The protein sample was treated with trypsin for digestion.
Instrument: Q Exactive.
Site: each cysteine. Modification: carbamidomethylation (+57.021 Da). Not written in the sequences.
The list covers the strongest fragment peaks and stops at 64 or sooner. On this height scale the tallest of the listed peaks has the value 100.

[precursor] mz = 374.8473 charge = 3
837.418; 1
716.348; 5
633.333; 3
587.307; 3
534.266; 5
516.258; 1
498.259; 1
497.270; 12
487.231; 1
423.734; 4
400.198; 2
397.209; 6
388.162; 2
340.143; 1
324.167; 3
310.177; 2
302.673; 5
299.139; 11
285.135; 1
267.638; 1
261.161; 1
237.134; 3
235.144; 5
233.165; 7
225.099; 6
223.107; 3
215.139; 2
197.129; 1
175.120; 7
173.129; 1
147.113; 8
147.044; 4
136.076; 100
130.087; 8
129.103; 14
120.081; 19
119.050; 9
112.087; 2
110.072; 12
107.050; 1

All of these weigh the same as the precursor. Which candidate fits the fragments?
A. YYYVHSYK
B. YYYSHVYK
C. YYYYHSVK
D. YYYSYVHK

YYYVHSYK, choice A. Counting the matched b and y ions gives 6 for A, 3 for B, 2 for C and 2 for D.

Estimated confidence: near certain, 99%
Marked peaks:
imm. H 110.072
y1-H2O 129.103
y1-NH3 130.087
imm. Y 136.076
y1 147.113
int. HS 225.099
int. VH 237.134
y4(2+) 267.638
a2 299.139
y2 310.177
int. VHS 324.167
int. HSY 388.162
y3 397.209
int. YVH 400.198
int. YVHS 487.231
y4-H2O 516.258
y4 534.266
y5 633.333